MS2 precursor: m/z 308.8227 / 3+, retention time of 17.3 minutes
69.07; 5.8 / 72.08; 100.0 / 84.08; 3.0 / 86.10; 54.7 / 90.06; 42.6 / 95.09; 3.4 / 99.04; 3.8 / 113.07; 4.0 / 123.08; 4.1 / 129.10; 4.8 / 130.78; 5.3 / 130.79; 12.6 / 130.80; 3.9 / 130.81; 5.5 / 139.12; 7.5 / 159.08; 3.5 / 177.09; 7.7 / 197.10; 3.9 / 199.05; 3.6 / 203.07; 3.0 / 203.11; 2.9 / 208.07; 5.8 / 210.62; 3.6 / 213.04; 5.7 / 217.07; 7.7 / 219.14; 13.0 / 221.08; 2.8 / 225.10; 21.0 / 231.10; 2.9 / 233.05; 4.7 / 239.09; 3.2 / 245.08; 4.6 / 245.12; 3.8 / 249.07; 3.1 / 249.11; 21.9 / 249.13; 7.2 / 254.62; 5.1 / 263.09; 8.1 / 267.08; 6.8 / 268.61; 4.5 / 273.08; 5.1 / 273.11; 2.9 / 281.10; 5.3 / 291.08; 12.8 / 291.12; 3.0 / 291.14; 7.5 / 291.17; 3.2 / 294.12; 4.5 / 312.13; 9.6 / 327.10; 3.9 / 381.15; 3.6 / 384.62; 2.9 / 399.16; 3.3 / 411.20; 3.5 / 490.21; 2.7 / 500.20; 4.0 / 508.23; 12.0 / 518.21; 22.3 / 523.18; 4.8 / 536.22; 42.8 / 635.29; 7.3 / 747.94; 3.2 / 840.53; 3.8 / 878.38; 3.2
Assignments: 90.06: y1 +A, 177.09: y2 +S, 225.10: b2 +SH, 312.13: b3 +S, 399.16: b4 +S, 536.22: b5 +H, 268.61: b5(2+), 635.29: b6 +V, 159.08: y2-H2O, 294.12: b3-H2O, 381.15: b4-H2O, 518.21: b5-H2O, 197.10: a2, 508.23: a5, 411.20: internal SSHV, 72.08: imm. V, 86.10: imm. L/I
Peptide candidates: {"SHSSHVISA": "99%"}
Theoretical neutral mass: 923.4461 Da
Mass error: +0.2 ppm
Explained intensity: 58%
Backbone bonds with an ion: 7 of 8
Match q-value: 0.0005
From protein: Mediator of RNA polymerase II transcription subunit 12 (MED12, Q93074)
Position in protein: 314-322

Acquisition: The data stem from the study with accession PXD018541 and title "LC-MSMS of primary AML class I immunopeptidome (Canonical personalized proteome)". The origin of the sample is Homo sapiens. The experiment did not involve protease digestion of the sample. What were the spectra measured on? Q Exactive HF.